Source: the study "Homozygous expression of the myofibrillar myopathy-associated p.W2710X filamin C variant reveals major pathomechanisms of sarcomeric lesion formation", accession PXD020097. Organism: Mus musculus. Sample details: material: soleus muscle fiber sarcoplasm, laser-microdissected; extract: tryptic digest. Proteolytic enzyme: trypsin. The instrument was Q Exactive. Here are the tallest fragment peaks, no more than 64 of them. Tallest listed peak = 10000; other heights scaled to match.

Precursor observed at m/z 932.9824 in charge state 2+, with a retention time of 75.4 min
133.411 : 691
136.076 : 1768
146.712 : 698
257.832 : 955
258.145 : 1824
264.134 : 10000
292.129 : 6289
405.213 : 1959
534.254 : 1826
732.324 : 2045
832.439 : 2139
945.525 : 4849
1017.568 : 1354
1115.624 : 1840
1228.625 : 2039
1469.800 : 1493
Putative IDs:
1. (cam)-AYLESEVAISEELVQK (prob. 0.40)
Measured neutral mass: 1863.950 Da
Fragment annotation: {"y7": 832.439, "y8": 945.525, "y10": 1115.624, "b2": 292.129, "b3": 405.213, "b4": 534.254, "y2-NH3": 258.145, "b6-H2O": 732.324, "a2": 264.134, "immonium Y": 136.076}